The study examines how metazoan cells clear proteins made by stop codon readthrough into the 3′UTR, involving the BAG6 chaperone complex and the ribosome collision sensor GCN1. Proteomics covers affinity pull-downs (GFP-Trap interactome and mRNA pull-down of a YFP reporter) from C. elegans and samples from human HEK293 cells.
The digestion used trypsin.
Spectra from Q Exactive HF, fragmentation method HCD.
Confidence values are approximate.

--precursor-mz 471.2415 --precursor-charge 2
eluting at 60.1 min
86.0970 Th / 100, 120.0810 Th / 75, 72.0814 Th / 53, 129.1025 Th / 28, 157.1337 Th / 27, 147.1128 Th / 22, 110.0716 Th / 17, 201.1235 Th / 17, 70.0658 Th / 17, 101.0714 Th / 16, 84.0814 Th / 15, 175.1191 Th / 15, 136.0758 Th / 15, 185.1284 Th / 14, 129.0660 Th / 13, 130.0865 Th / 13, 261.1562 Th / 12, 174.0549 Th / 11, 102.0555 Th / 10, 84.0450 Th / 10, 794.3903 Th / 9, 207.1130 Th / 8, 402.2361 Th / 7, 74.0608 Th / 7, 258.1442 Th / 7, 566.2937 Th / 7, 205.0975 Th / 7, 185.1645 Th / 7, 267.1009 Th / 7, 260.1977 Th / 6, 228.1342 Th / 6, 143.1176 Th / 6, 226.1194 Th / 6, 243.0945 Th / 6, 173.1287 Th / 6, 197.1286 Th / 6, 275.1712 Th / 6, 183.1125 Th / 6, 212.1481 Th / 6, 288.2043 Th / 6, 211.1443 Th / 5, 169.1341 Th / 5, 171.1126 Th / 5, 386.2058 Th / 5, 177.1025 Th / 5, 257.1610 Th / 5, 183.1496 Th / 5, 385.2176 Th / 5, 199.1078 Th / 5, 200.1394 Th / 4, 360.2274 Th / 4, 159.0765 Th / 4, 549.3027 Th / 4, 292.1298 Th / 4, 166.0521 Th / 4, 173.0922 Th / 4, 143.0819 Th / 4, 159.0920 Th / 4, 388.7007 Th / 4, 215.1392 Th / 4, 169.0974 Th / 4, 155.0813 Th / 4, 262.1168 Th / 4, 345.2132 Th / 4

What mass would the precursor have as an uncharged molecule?
That works out to 940.468 Da: (m/z − 1.00728) × 2.

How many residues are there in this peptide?
The peptide is 9 residues long.

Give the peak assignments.
70.07 = imm. P, 74.06 = imm. T, 84.08 = imm. K-NH3, 120.08 = imm. F, 129.10 = y1-H2O, 130.09 = y1-NH3, 147.11 = y1, 177.10 = a2, 205.10 = b2, 292.13 = SFG internal, 345.21 = y3, 388.70 = y8-H2O++, 402.24 = y4, 549.30 = y5

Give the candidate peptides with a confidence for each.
{"FGTSFGPTK": 0.99}

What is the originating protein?
Zasp-like motif domain-containing protein (pqn-22, H2KZA3, Caenorhabditis elegans), residues 375 to 383.